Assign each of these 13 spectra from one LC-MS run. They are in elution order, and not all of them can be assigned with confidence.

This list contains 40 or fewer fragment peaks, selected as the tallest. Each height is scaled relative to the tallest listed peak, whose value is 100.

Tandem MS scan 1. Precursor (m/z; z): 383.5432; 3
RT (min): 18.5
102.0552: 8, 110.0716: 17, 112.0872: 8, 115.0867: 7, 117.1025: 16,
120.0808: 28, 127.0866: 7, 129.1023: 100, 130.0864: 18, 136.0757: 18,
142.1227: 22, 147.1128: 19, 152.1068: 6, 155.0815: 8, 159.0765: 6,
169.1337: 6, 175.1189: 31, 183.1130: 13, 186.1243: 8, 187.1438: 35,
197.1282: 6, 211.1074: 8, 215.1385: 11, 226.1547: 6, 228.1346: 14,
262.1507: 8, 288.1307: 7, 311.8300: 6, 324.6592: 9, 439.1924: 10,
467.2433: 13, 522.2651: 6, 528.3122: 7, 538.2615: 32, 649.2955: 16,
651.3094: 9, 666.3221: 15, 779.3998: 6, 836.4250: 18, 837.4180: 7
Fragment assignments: 147.1128 [y1 +K], 522.2651 [y4 +NNF], 651.3094 [y5 +E], 779.3998 [y6 +K], 836.4250 [y7 +G], 467.2433 [y8^2 +P], 311.8300 [y8^3], 215.1385 [b2 +IT], 129.1023 [y1-H2O], 130.0864 [y1-NH3], 197.1282 [b2-H2O], 187.1438 [a2], 102.0552 [immonium E], 120.0808 [immonium F]
Proposed peptide: ITPGKENNFK picked at isotope +1
Chance of being right: 99%
Mods: none; Monoisotopic mass: 1146.6033 Da; Bond coverage: 6 of 9

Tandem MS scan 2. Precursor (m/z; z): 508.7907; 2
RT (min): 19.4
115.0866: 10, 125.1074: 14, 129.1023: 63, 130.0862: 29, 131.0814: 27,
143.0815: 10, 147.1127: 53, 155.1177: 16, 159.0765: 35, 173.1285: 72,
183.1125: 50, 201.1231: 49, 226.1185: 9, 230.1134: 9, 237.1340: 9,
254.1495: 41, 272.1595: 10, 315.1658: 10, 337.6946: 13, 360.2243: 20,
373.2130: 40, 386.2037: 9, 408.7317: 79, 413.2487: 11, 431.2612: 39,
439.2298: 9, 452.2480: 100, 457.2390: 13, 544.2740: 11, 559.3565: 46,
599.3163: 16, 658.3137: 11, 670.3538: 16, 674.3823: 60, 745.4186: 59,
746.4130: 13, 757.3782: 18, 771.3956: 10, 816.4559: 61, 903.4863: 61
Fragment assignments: 147.1127 [y1 +K], 360.2243 [y3 +NV], 431.2612 [y4 +A], 559.3565 [y5 +K], 674.3823 [y6 +D], 337.6946 [y6^2], 745.4186 [y7 +A], 373.2130 [y7^2], 816.4559 [y8 +A], 408.7317 [y8^2], 903.4863 [y9 +S], 452.2480 [y9^2], 201.1231 [b2 +LS], 272.1595 [b3 +A], 771.3956 [b8], 386.2037 [b8^2], 129.1023 [y1-H2O], 130.0862 [y1-NH3], 413.2487 [y4-H2O], 183.1125 [b2-H2O], 254.1495 [b3-H2O], 173.1285 [a2], 115.0866 [int AA-CO], 131.0814 [int SA-CO], 143.0815 [int AA], 159.0765 [int SA], 230.1134 [int SAA], 315.1658 [int ADK]
Proposed peptide: LSAADKANVK
Chance of being right: 99%
Mods: none; Monoisotopic mass: 1015.5662 Da; Bond coverage: 9 of 9

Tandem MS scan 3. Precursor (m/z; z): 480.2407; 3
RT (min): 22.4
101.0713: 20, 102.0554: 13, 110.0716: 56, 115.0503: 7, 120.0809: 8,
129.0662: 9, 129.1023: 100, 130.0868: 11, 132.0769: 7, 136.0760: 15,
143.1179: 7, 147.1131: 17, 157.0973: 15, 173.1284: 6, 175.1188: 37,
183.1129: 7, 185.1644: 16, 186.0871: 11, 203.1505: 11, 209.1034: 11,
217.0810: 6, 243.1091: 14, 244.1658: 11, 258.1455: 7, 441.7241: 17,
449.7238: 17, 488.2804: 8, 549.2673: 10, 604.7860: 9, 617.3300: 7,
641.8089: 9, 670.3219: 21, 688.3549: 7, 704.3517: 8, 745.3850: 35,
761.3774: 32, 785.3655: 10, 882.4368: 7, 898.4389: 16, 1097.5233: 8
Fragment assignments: 175.1188 [y1 +R], 488.2804 [y4 +ALE], 617.3300 [y5 +E], 688.3549 [y6 +A], 745.3850 [y7 +G], 898.4389 [y8 +H(ox)], 449.7238 [y8^2], 1097.5233 [y11 +AGA], 549.2673 [y11^2], 641.8089 [y13^2 +GQ], 670.3219 [y14^2 +G], 157.0973 [b2 +VG], 604.7860 [y12-NH3^2], 129.1023 [a2], 115.0503 [int GG], 129.0662 [int AG], 186.0871 [int GQ], 243.1091 [int GGQ], 101.0713 [immonium Q], 102.0554 [immonium E], 110.0716 [immonium H]
Proposed peptide: VGGQAGAH(ox)GAEALER
Chance of being right: 70%
Alternative assignments: other - 30%

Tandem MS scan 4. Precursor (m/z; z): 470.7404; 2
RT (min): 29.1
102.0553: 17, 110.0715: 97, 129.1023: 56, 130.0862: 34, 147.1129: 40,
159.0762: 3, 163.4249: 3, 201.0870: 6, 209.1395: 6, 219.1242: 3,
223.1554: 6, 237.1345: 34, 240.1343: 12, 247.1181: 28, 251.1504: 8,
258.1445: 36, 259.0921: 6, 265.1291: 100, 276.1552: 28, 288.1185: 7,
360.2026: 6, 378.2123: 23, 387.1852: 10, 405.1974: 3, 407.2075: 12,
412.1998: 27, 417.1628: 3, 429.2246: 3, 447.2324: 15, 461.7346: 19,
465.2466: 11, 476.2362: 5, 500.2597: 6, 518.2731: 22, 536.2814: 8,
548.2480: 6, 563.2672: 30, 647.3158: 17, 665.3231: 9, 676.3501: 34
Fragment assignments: 147.1129 [y1 +K], 276.1552 [y2 +E], 405.1974 [y3 +E], 476.2362 [y4 +A], 563.2672 [y5 +S], 676.3501 [y6 +L], 407.2075 [y7^2 +H], 265.1291 [b2 +(fo)-VH], 378.2123 [b3 +L], 465.2466 [b4 +S], 536.2814 [b5 +A], 665.3231 [b6 +E], 129.1023 [y1-H2O], 130.0862 [y1-NH3], 258.1445 [y2-H2O], 387.1852 [y3-H2O], 247.1181 [b2-H2O], 360.2026 [b3-H2O], 447.2324 [b4-H2O], 518.2731 [b5-H2O], 647.3158 [b6-H2O], 237.1345 [a2], 461.7346 [precursor-H2O^2], 159.0762 [int SA], 201.0870 [int AE], 223.1554 [int HL-CO], 251.1504 [int HL], 259.0921 [int EE], 288.1185 [int SAE], 417.1628 [int SAEE], 102.0553 [immonium E], 110.0715 [immonium H]
Proposed peptide: (fo)-VHLSAEEK
Chance of being right: 90%
Mods: formylation on the N-terminus; Monoisotopic mass: 939.4662 Da; Bond coverage: 7 of 7

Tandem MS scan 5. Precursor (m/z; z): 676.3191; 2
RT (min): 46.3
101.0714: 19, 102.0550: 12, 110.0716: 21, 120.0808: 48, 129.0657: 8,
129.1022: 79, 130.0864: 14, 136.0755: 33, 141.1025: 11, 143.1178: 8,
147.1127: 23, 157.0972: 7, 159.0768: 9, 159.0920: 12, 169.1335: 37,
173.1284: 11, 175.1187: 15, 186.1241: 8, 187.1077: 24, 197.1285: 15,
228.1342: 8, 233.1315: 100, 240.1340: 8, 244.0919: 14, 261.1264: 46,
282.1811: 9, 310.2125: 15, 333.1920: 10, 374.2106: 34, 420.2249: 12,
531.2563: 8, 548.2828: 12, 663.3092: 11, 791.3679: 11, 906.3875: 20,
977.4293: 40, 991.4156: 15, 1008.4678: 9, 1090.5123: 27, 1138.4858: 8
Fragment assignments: 147.1127 [y1 +K], 333.1920 [y2 +W], 420.2249 [y3 +S], 548.2828 [y4 +Q], 663.3092 [y5 +D], 791.3679 [y6 +Q], 906.3875 [y7 +D], 977.4293 [y8 +A], 1090.5123 [y9 +L], 261.1264 [b2 +M(ox)L], 374.2106 [b3 +L], 129.1022 [y1-H2O], 130.0864 [y1-NH3], 531.2563 [y4-NH3], 197.1285 [b2-CH4SO], 310.2125 [b3-CH4SO], 233.1315 [a2], 244.0919 [int DQ], 101.0714 [immonium Q], 159.0920 [immonium W]
Proposed peptide: M(ox)LLADQDQSWK picked at isotope +1
Chance of being right: 90%
Mods: oxidation on M1; Monoisotopic mass: 1349.6286 Da; Bond coverage: 9 of 10

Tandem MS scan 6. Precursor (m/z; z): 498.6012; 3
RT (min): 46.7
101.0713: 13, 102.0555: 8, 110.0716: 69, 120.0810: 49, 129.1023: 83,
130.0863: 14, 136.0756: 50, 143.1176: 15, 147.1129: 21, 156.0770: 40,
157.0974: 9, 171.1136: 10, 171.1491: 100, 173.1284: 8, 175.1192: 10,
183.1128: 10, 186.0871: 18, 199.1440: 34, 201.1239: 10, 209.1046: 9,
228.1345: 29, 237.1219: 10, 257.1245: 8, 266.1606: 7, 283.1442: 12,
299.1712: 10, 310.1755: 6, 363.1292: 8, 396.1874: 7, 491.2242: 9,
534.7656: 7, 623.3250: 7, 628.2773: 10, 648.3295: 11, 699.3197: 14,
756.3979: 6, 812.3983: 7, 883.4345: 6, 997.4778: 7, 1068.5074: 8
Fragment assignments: 156.0770 [y1 +H], 699.3197 [y5], 812.3983 [y6 +L], 883.4345 [y7 +A], 997.4778 [y8 +N], 1068.5074 [y9 +A], 534.7656 [y9^2], 648.3295 [y12^2 +AGV], 199.1440 [b2 +VV], 171.1491 [a2], 129.1023 [int GV-CO], 157.0974 [int GV], 186.0871 [int AN], 228.1345 [int VAG], 257.1245 [int ANA], 299.1712 [int NAL], 110.0716 [immonium H], 136.0756 [immonium Y]
Proposed peptide: VVAGVANALAH(ox)RYH
Chance of being right: 35%
Alternative assignments: other - 65%

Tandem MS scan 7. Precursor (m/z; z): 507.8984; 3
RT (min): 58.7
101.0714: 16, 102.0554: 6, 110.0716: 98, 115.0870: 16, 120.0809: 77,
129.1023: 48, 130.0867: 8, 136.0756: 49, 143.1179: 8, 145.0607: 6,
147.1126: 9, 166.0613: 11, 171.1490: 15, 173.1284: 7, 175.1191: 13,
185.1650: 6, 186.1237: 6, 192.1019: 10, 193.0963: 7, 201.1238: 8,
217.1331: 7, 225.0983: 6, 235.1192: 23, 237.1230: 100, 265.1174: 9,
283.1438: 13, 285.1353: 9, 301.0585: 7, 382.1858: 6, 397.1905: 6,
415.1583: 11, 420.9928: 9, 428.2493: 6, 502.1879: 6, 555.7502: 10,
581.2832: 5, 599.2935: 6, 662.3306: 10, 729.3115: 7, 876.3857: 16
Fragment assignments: 415.1583 [y4], 502.1879 [y5 +S], 729.3115 [y7 +NL], 876.3857 [y8 +F], 555.7502 [y10^2 +PH], 265.1174 [b2 +TY], 397.1905 [b6^2], 237.1230 [a2], 145.0607 [int GS], 173.1284 [int LS-CO], 201.1238 [int LS], 225.0983 [int SH], 235.1192 [int PH], 285.1353 [int HF], 382.1858 [int FPH], 110.0716 [immonium H], 120.0809 [immonium F], 136.0756 [immonium Y]
Proposed peptide: TYFPHFNLSHGSD
Chance of being right: 80%
Alternative assignments: other - 20%

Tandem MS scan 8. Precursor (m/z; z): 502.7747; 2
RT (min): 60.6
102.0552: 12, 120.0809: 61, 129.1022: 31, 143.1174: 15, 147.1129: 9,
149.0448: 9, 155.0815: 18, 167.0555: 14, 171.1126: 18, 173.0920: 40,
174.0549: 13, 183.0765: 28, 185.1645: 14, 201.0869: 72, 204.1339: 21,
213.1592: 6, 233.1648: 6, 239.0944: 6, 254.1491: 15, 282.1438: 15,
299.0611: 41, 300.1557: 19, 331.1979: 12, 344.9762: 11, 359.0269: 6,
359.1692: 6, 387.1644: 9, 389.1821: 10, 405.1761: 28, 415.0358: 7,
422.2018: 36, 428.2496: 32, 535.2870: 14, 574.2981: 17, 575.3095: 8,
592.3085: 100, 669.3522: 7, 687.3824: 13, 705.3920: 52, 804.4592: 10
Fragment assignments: 147.1129 [y1 +K], 204.1339 [y2 +G], 422.2018 [y3 +W(diox)], 535.2870 [y4 +L], 592.3085 [y5 +G], 705.3920 [y6 +L], 804.4592 [y7 +V], 201.0869 [b2 +EA], 300.1557 [b3 +V], 129.1022 [y1-H2O], 405.1761 [y3-NH3], 183.0765 [b2-H2O], 282.1438 [b3-H2O], 102.0552 [a1], 173.0920 [a2], 143.1174 [int AV-CO], 171.1126 [int AV], 185.1645 [int VL-CO], 213.1592 [int VL], 389.1821 [int GLW(diox)]
Proposed peptide: EAVLGLW(diox)GK
Chance of being right: 90%
Mods: dioxidation on W7; Monoisotopic mass: 1003.5338 Da; Bond coverage: 7 of 8

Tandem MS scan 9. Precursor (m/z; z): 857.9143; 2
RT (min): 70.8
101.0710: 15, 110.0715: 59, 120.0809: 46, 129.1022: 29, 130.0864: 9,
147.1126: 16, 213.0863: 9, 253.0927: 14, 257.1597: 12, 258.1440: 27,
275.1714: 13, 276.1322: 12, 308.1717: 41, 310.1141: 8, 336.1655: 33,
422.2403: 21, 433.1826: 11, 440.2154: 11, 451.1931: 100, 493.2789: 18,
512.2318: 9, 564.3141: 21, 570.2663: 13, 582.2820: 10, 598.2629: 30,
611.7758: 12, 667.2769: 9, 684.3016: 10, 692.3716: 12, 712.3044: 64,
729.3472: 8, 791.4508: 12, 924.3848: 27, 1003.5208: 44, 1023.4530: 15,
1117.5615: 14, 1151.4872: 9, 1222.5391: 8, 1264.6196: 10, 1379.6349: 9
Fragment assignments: 147.1126 [y1 +K], 275.1714 [y2 +Q], 422.2403 [y3 +F], 493.2789 [y4 +A], 564.3141 [y5 +A], 692.3716 [y6 +Q], 1003.5208 [y9 +PDV], 1117.5615 [y10 +N], 1264.6196 [y11 +F], 336.1655 [b3 +(fo)-LGH], 451.1931 [b4 +D], 598.2629 [b5 +F], 712.3044 [b6 +N], 924.3848 [b8 +PD], 1023.4530 [b9 +V], 512.2318 [b9^2], 1222.5391 [b11 +QA], 611.7758 [b11^2], 129.1022 [y1-H2O], 130.0864 [y1-NH3], 257.1597 [y2-H2O], 258.1440 [y2-NH3], 433.1826 [b4-H2O], 308.1717 [a3], 570.2663 [a5], 213.0863 [int PD], 253.0927 [int HD], 276.1322 [int FQ], 310.1141 [int GHD], 440.2154 [int PDVQ], 101.0710 [immonium Q], 110.0715 [immonium H], 120.0809 [immonium F]
Proposed peptide: (fo)-LGHDFNPDVQAAFQK
Chance of being right: 80%
Alternative assignments: other - 20%

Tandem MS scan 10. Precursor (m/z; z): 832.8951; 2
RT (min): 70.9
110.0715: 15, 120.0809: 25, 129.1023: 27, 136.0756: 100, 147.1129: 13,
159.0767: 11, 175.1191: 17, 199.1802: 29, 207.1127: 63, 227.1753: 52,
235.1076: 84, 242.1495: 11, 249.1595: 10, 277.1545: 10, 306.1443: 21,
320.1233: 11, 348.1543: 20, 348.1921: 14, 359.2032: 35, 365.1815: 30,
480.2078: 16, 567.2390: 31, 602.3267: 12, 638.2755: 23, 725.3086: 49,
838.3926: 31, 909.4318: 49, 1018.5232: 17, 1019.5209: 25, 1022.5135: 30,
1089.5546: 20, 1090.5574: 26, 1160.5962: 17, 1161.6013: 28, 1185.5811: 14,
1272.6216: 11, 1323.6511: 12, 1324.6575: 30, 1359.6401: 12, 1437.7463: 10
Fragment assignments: 147.1129 [y1 +K], 365.1815 [y2 +W(diox)], 567.2390 [y4 +SD], 638.2755 [y5 +A], 725.3086 [y6 +S], 838.3926 [y7 +L], 909.4318 [y8 +A], 1022.5135 [y9 +L], 1359.6401 [y12 +SSY], 235.1076 [b2 +YA], 306.1443 [b3 +A], 480.2078 [b5 +SS], 1185.5811 [b12], 129.1023 [y1-H2O], 348.1543 [y2-NH3], 207.1127 [a2], 159.0767 [int AS], 249.1595 [int YL-CO], 277.1545 [int YL], 348.1921 [int YLA], 136.0756 [immonium Y]
Proposed peptide: YAASSYLALSASDW(diox)K
Chance of being right: 90%
Mods: dioxidation on W14; Monoisotopic mass: 1663.7730 Da; Bond coverage: 12 of 14

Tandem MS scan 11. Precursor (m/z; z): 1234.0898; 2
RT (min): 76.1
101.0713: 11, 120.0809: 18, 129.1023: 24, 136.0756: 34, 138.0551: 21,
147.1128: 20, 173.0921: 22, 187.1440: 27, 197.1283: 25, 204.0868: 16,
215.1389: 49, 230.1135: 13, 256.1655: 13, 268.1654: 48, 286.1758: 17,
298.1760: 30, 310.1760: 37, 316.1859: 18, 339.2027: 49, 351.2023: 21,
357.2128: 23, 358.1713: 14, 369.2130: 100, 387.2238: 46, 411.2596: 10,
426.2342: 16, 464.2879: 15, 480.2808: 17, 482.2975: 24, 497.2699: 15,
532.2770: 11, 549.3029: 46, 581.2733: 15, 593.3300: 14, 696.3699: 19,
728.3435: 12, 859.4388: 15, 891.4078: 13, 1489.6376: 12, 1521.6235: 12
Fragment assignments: 147.1128 [y1 +K], 310.1760 [y2 +Y], 173.0921 [b2 +AT], 286.1758 [b3 +L], 387.2238 [b4 +T], 129.1023 [y1-H2O], 268.1654 [b3-H2O], 369.2130 [b4-H2O], 482.2975 [b5-H2O], 230.1135 [int TGA], 298.1760 [int TLT-H2O], 316.1859 [int TLT], 358.1713 [int TGAQ], 101.0713 [immonium Q], 120.0809 [immonium F], 136.0756 [immonium Y]
Proposed peptide: ATLTITGAQAEDEADYFC[+71.0371]ALYK picked at isotope +2
Chance of being right: 60%
Alternative assignments: other - 40%

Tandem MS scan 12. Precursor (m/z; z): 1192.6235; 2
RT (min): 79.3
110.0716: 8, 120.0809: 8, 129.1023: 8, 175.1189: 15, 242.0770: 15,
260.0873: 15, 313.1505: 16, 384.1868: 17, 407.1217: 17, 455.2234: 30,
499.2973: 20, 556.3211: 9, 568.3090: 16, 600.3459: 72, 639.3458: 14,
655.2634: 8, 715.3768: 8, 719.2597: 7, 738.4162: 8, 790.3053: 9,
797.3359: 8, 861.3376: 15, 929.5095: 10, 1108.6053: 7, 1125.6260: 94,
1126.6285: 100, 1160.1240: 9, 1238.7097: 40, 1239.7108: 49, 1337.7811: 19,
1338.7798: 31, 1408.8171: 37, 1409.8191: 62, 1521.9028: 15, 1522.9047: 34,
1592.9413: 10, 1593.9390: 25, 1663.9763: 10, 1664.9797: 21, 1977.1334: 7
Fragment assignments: 175.1189 [y1 +R], 499.2973 [y4 +PLN], 600.3459 [y5 +T], 715.3768 [y6 +D], 929.5095 [y8 +TL], 1125.6260 [y10 +PV], 1238.7097 [y11 +L], 1337.7811 [y12 +V], 1408.8171 [y13 +A], 1521.9028 [y14 +I], 1592.9413 [y15 +A], 1663.9763 [y16 +A], 260.0873 [b3 +DSG], 407.1217 [b4 +M(ox)], 719.2597 [b8], 790.3053 [b9 +A], 861.3376 [b10 +A], 1108.6053 [y10-NH3], 242.0770 [b3-H2O], 655.2634 [b8-CH4SO], 313.1505 [int PSGA], 384.1868 [int PSGAA], 455.2234 [int PSGAAA], 1126.6285 [y10 13C], 1239.7108 [y11 13C], 1338.7798 [y12 13C], 1409.8191 [y13 13C], 1522.9047 [y14 13C], 1593.9390 [y15 13C], 1664.9797 [y16 13C]
Proposed peptide: DSGM(ox)PSGAAAIAVLPVTLDTPLNR picked at isotope +2
Chance of being right: 99%
Mods: oxidation on M4; Monoisotopic mass: 2381.2261 Da; Bond coverage: 14 of 23

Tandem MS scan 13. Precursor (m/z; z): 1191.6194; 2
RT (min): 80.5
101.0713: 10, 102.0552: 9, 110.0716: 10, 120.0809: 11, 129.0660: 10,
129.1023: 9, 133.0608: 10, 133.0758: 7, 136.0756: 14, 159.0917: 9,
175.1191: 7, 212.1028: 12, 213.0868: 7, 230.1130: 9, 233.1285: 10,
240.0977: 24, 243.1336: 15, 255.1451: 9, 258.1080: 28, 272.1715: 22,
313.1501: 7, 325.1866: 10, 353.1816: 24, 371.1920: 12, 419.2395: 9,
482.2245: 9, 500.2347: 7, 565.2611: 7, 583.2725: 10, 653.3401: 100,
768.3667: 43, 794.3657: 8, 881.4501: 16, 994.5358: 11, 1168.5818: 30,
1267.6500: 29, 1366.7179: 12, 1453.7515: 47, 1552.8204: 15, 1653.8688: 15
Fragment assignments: 175.1191 [y1 +R], 272.1715 [y2 +P], 419.2395 [y3 +F], 653.3401 [y5 +SF], 768.3667 [y6 +N[+0.9840]], 881.4501 [y7 +L], 994.5358 [y8 +L], 1168.5818 [y9 +C[+71.0371]], 1267.6500 [y10 +V], 1366.7179 [y11 +V], 1453.7515 [y12 +S], 1552.8204 [y13 +V], 1653.8688 [y14 +T], 258.1080 [b2 +EQ], 371.1920 [b3 +L], 500.2347 [b4 +E], 255.1451 [y2-NH3], 240.0977 [b2-H2O], 353.1816 [b3-H2O], 482.2245 [b4-H2O], 583.2725 [b5-H2O], 102.0552 [a1], 230.1130 [a2], 243.1336 [int LE], 101.0713 [immonium Q], 120.0809 [immonium F]
Proposed peptide: EQLETQTVSVVC[+71.0371]LLN[+0.9840]SFFPR
Chance of being right: 90%

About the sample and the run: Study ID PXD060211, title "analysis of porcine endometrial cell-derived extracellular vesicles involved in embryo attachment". Sample organism: Sus scrofa domesticus. The study asks how hormone treatment of primary porcine endometrial cells changes the protein cargo of their secreted extracellular vesicles and their effect on embryo attachment. Vesicles from untreated cells and from cells treated with diestrus-like estradiol plus progesterone were compared by proteomics, with three biological replicates per group. EVs isolated from serum-free conditioned medium of primary endometrial cells; proteins separated by 12.5% SDS-PAGE, in-gel trypsin digestion; nano-RP C18 LC (100 min gradient) on Q Exactive Plus, DDA; emPAI quantification. Conditions of this sample: strain: primary endometrial cells; material: extracellular vesicles from cell culture medium; medium: DMEM without fetal bovine serum. Digestion of the proteins employed trypsin.